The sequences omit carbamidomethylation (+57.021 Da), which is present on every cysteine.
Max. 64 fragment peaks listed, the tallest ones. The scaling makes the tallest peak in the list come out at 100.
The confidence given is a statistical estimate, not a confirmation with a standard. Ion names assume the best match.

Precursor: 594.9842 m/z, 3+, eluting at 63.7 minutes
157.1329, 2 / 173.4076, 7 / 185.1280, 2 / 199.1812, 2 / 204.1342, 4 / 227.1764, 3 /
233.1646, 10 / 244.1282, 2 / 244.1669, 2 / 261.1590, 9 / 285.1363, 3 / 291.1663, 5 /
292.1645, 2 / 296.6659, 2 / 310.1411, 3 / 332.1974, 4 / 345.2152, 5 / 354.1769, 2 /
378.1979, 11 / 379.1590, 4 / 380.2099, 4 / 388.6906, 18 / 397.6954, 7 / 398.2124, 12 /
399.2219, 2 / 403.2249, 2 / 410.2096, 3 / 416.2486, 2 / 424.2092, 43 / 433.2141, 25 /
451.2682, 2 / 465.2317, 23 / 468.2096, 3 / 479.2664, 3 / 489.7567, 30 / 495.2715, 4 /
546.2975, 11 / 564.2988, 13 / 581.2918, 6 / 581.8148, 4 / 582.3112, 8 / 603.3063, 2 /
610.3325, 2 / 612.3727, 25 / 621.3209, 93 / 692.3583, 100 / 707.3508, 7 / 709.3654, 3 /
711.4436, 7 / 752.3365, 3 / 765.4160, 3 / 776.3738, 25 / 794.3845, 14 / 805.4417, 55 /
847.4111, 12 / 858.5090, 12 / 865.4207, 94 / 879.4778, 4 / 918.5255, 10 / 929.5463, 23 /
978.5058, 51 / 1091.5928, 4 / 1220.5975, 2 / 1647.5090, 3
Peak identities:
- 157.1329: int AL-CO
- 185.1280: int AL
- 199.1812: int LL-CO
- 204.1342: y2
- 227.1764: int LL
- 233.1646: int FI-CO
- 244.1282: int GVS
- 261.1590: int FI
- 285.1363: b2
- 291.1663: y3
- 296.6659: b5(2+)
- 310.1411: int PPD
- 354.1769: b6(2+)
- 378.1979: y4
- 380.2099: b3-H2O
- 388.6906: b7-H2O(2+)
- 397.6954: b7(2+)
- 403.2249: y9(2+)
- 424.2092: b8-H2O(2+)
- 433.2141: b8(2+)
- 465.2317: y5
- 468.2096: int PPDSA
- 489.7567: b9(2+)
- 495.2715: b4
- 546.2975: b10(2+)
- 564.2988: y6
- 581.2918: int PPDSAL
- 581.8148: b11(2+)
- 603.3063: y7-H2O
- 610.3325: b12(2+)
- 621.3209: y7
- 692.3583: y8
- 707.3508: b6
- 776.3738: b7-H2O
- 794.3845: b7
- 805.4417: y9
- 847.4111: b8-H2O
- 865.4207: b8
- 918.5255: y10
- 978.5058: b9
- 1091.5928: b10
Best hit: HFIPPDSALLAGVSSSGK
Match confidence: 99%
Modified residues: none | Calculated monoisotopic mass: 1781.9312 Da | Mass error: -0.2 ppm | Bonds covered: 14 of 17 | Order not fixed by the main ion series: H1-F2, I3-P4, G17-K18

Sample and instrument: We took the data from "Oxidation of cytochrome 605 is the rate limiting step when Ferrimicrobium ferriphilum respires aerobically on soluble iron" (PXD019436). Sampled organism(s): Ferrimicrobium acidiphilum DSM 19497. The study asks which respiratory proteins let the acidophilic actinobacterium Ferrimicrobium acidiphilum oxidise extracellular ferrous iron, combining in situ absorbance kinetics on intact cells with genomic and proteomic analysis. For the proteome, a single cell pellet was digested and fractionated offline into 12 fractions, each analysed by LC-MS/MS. Sample details: strain: DSM 19497; material: cells. The protein sample was treated with trypsin for digestion. Note that the data were acquired on Orbitrap Fusion with HCD fragmentation.